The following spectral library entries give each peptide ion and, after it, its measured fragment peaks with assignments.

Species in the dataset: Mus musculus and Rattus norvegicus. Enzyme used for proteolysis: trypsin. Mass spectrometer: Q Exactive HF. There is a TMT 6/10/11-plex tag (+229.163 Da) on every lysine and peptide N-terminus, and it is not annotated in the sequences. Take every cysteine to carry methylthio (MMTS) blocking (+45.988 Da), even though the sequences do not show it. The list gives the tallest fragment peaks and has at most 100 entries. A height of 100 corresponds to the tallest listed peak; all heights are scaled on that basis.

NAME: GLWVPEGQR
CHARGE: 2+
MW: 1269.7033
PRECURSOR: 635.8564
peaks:
110.071/5
112.086/7 <immonium R-17>
115.086/6
116.070/17
120.080/13
132.080/4
136.075/3
152.081/6
158.091/19 <y1-17>
159.091/51 <immonium W>
169.060/8
169.133/3
173.149/4
175.086/3
175.118/58 <y1>
175.156/3
176.158/4
186.086/19 <int. GQ>
186.151/4
187.086/3
188.158/8
199.107/24 <int. PE-28>
226.117/3
227.101/29 <int. PE>
230.169/83 <tag ion>
251.112/3
258.157/4
259.195/23 <a1>
269.122/13
284.122/16 <int. PEG>
286.148/6 <y2-17>
287.190/73 <b1>
297.117/6
300.167/4 <int. LW>
301.148/5
325.161/4
326.144/15
343.170/6 <y3-17>
360.196/46 <y3>
372.278/69 <a2>
376.274/6
400.273/92 <b2>
412.181/8 <int. PEGQ>
524.357/4
526.259/5
558.358/28 <a3>
569.265/25 <y5-17>
586.292/32 <y5>
586.351/76 <b3>
626.850/6 <precursor-18(2+)>
657.426/6 <a4>
685.361/12 <y6>
685.418/100 <b4>
871.439/25 <y7>
883.015/5
911.512/29 <b6>
1041.544/16
1112.576/19
1113.577/39
1116.585/29
END
Confidence: high